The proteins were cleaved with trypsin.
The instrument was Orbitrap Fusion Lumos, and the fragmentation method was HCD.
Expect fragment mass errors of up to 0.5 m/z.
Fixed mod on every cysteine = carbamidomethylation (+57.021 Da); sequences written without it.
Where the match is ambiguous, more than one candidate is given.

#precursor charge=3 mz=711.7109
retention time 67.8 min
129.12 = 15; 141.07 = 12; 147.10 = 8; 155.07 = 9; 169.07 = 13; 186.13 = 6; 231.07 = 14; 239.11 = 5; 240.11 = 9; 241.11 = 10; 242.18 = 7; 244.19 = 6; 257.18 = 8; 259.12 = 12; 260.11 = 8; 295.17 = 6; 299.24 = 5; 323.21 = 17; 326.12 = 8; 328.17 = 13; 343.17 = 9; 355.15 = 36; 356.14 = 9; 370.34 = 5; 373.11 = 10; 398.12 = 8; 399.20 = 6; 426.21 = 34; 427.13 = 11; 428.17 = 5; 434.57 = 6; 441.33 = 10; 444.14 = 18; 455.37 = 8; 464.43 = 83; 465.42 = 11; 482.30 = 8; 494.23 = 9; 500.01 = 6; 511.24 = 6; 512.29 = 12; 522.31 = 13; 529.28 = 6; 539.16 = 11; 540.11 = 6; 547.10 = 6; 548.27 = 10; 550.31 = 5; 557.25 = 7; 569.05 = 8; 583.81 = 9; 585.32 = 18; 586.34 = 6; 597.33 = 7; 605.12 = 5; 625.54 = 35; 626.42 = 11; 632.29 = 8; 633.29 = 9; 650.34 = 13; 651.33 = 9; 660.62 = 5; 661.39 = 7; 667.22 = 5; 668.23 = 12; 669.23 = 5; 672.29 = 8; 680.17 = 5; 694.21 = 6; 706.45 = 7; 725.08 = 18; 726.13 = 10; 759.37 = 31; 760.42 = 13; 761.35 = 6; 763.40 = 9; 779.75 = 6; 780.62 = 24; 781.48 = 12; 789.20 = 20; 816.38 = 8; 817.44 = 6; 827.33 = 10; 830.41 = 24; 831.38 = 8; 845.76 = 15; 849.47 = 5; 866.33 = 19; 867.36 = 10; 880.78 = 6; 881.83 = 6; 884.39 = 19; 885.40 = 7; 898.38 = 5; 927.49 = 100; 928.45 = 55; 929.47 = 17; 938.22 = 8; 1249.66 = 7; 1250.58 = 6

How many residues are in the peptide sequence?
The peptide has 21 residues.

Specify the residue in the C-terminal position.
K, that is, lysine.

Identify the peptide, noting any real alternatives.
EENAIQKAPGPAPASSPEVLK (prob. 99%)

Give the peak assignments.
y1 147.10
y2 260.11
y5 585.32
y6 672.29
y7 759.37
y8 830.41
y9 927.49
y9^2+ 464.43
y11^2+ 548.27
y13 1249.66
y13^2+ 625.54
y15^2+ 725.08
y16^2+ 789.20
y17^2+ 845.76
y19^2+ 938.22
b2 259.12
b3 373.11
b4 444.14
b5 557.25
b8 884.39
y1-H2O 129.12
b2-H2O 241.11
b3-H2O 355.15
b4-H2O 426.21
b5-H2O 539.16
b6-H2O 667.22
b6-NH3 668.23
b8-H2O 866.33
a2 231.07
b3-H2O M+1 356.14
y5 M+1 586.34
b6-NH3 M+1 669.23
y7 M+1 760.42
y8 M+1 831.38
b8 M+1 885.40
y9 M+1 928.45
y13 M+1 1250.58

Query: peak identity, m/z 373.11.
m/z 373.11 is identified as b3, representing the first 3 residues (EEN), charge 1+.

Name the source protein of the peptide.
SPOC domain-containing protein 1 (Spocd1, B1ASB6), residues 639 to 659.

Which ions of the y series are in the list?
y1, y2, y5, y6, y7, y8, y9, y11, y13, y15, y16, y17 and y19.